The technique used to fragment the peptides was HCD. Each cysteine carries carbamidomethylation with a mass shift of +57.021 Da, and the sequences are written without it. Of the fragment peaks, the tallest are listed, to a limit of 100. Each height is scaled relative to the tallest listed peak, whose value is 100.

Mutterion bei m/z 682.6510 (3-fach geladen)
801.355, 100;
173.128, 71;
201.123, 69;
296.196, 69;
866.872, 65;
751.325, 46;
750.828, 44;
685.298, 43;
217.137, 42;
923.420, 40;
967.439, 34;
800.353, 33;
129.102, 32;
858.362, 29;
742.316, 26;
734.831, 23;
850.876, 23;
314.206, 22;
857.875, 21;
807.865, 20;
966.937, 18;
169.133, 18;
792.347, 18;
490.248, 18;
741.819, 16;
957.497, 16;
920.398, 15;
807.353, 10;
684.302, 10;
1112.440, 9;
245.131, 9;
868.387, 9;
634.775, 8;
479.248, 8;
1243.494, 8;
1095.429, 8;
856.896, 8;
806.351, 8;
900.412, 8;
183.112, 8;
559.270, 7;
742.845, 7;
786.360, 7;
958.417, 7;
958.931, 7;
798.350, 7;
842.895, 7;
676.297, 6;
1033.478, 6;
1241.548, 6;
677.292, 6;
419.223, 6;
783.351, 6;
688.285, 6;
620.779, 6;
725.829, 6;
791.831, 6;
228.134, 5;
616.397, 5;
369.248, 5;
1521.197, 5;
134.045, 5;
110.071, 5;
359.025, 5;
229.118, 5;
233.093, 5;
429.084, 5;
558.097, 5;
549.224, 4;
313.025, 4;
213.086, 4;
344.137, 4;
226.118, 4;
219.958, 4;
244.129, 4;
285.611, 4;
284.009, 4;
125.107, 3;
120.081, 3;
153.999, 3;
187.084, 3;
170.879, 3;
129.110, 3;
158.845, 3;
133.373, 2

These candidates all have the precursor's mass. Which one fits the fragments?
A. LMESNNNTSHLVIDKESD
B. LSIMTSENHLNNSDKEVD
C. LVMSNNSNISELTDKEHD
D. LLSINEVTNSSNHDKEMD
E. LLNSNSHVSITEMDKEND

B, that is, LSIMTSENHLNNSDKEVD. Count of matched b and y ions: 4 for A, 13 for B, 2 for C, 4 for D and 2 for E.

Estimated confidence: secure
Fragment annotation: 110.071: H immonium | 134.045: y1 | 173.128: a2 | 183.112: b2-H2O | 201.123: b2 | 217.137: internal-IM-CO | 228.134: internal-LN | 229.118: internal-EV | 233.093: internal-MT | 244.129: internal-DK | 245.131: internal-IM | 296.196: b3-H2O | 314.206: b3 | 490.248: y4 | 741.819: y13-H2O^2 | 742.316: y13-NH3^2 | 750.828: y13^2 | 751.325: y13^2 iso1 | 792.347: y14-H2O^2 | 801.355: y14^2 | 806.351: y7 | 842.895: b15^2 | 857.875: y15-H2O^2 | 858.362: y15-NH3^2 | 866.872: y15^2 | 920.398: y8 | 923.420: y16^2 | 958.417: y17-NH3^2 | 966.937: y17^2 | 967.439: y17^2 iso1 | 1033.478: y9